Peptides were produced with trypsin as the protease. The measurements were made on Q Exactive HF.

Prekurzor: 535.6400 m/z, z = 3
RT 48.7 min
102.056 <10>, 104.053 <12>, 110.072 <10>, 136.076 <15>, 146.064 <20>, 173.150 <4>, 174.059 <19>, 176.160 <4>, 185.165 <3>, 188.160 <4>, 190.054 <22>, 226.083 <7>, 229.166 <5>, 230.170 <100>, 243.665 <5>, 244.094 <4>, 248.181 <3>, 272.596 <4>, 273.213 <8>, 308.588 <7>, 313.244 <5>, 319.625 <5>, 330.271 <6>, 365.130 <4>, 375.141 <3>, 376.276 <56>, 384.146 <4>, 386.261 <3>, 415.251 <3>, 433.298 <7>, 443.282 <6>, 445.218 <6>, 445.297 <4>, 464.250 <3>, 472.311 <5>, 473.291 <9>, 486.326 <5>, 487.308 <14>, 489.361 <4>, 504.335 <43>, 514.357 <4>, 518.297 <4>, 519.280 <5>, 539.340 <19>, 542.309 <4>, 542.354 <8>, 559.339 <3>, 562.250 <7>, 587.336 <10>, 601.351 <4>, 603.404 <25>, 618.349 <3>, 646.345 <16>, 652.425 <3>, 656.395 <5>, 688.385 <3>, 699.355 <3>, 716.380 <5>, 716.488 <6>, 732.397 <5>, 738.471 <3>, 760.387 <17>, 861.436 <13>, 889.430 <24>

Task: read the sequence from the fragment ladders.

From precursor m/z 535.6400 and charge 3+, the neutral mass comes to 1603.898 Da.

y ladder, starting at 19.018 for water plus a proton, read from the C-terminus:
y1 376.276: +357.258 = K(+229.16)
y2 504.335: +128.059 = Q
y3 603.404: +99.069 = V
y4 716.488: +113.084 = L/I
Last y -> MH+ (whole peptide): 888.42 = an unread stretch

b series read N-terminus first; origin at a proton (1.007):
b1 174.059: +173.052 = M with the terminal +42.01
b3 646.345: +472.286 = a gap that fits D + K(+229.16) (order open)
b4 760.387: +114.042 = N
b5 889.430: +129.043 = E

Putting the steps together: (+42.01)-M<472.286>NELVQK(+229.16). This is not a full sequence. L stands for leucine or isoleucine, which have the same mass.

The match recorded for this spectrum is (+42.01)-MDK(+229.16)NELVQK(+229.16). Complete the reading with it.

Gap 472.286 -> DK(+229.16) (472.285)
Peptide mass: 1603.901 Da (calculated).

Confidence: 90%
Ion assignments:
| m/z | ion |
|---|---|
| 102.056 | imm(E) |
| 104.053 | imm(M) |
| 146.064 | a1+ |
| 174.059 | b1+ |
| 230.170 | tag ion |
| 376.276 | y1+ |
| 445.218 | b5++ |
| 486.326 | y2-H2O+ |
| 487.308 | y2-NH3+ |
| 504.335 | y2+ |
| 587.336 | internal DK(+229.16)N |
| 601.351 | internal K(+229.16)NE |
| 603.404 | y3+ |
| 618.349 | a3+ |
| 646.345 | b3+ |
| 716.380 | internal DK(+229.16)NE |
| 716.488 | y4+ |
| 732.397 | a4+ |
| 760.387 | b4+ |
| 861.436 | a5+ |
| 889.430 | b5+ |